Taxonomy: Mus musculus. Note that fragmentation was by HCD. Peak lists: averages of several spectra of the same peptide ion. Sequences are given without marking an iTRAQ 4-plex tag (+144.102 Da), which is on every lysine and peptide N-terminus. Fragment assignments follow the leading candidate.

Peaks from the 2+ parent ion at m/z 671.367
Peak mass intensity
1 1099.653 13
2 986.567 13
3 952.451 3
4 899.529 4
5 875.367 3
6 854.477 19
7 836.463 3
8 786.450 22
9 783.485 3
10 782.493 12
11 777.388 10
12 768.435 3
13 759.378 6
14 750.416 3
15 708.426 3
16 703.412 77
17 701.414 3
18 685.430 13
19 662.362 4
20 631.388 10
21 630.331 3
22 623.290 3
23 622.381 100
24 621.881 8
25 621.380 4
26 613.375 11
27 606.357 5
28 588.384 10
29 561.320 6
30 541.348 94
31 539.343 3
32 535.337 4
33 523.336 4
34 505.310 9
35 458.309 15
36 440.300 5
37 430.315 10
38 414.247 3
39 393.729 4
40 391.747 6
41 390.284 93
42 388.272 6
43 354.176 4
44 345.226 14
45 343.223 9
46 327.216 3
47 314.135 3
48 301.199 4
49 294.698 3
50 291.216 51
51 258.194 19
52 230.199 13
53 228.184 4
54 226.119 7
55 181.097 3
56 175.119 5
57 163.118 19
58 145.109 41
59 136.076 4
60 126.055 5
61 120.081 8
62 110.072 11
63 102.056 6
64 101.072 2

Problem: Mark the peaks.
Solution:
| m/z | ion |
|---|---|
| 622.381 | precursor-H3PO4^2 |
| 541.348 | b4-H3PO4 |
| 390.284 | y2 |
| 703.412 | y5 |
| 291.216 | y1 |
| 145.109 | tag ion |
| 786.450 | y6-H3PO4 |
| 258.194 | b1 |
| 854.477 | b7-H3PO4 |
| 458.309 | b3 |
| 345.226 | b2 |
| 230.199 | a1 |
| 986.567 | y8-H3PO4 |
| 430.315 | a3 |
| 505.310 | y3 |
| 440.300 | b3-H2O |
| 606.357 | y4 |
| 899.529 | y7-H3PO4 |
| 662.362 | precursor-H2O^2 |
| 393.729 | y6-H3PO4^2 |
| 327.216 | b2-H2O |
| 952.451 | b7 |
| 314.135 | PTD internal |

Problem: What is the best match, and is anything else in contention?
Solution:
1. LSLT(+79.97)PTDVK (99%)

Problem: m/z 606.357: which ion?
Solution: The peak at m/z 606.357 is the ion y4, which here means the last 4 residues (TDVK), charge 1+.

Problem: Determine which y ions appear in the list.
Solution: y1, y2, y3, y4 and y5.

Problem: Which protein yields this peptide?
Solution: Ataxin-2-like protein (Atxn2l, Q7TQH0), residues 502 to 510.